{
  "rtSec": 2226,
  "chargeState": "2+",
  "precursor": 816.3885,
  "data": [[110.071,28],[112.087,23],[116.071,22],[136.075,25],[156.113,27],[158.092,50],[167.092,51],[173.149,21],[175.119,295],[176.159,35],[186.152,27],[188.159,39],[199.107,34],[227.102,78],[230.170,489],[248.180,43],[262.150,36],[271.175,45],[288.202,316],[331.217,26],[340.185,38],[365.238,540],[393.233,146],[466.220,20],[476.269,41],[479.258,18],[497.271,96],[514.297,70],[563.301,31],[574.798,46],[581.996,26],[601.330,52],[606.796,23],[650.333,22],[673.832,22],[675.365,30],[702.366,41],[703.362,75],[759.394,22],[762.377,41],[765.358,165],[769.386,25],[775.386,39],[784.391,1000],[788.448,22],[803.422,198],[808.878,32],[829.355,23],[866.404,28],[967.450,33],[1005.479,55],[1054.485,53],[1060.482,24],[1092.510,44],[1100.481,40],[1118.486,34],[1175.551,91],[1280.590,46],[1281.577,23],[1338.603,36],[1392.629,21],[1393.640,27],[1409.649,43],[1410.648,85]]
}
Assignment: [TMT6plex]-YM[Oxidation]SSDTTSPELR
Match confidence: 99%
Modified residues: a TMT 6/10/11-plex tag on the N-terminus and oxidation on M2
Precursor mass error: -5.3 ppm
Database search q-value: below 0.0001
Protein: Paired amphipathic helix protein Sin3a (Sin3a, Q60520)
Protein positions: 1106-1117
Organism: Mus musculus
Residues whose order the peaks leave open: S4-D5, P9-E10
Assignments:
- 175.119: y1
- 288.202: y2
- 514.297: y4
- 601.330: y5
- 803.422: y7
- 1005.479: y9
- 1092.510: y10
- 393.233: b1
- 829.355: b5
- 1118.486: b8
- 158.092: y1-17
- 271.175: y2-17
- 497.271: y4-17
- 1175.551: y11-64
- 476.269: b2-64
- 563.301: b3-64
- 650.333: b4-64
- 765.358: b5-64
- 866.404: b6-64
- 967.450: b7-64
- 1054.485: b8-64
- 1100.481: b8-18
- 365.238: a1
- 784.391: prec-64^2+
- 340.185: internal-PEL
- 112.087: R-17 immonium
- 136.075: Y immonium
- 230.170: tag ion

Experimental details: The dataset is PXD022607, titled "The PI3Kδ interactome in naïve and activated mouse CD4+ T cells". The material is from Mus musculus. Conditions of this sample: material: CD4+ T cell blasts; extract: streptavidin affinity purification; mixed: p110δ-AviTag vs control pull-down, unstimulated vs TCR-stimulated. Digestion: trypsin. These are HCD spectra acquired on Q Exactive Plus.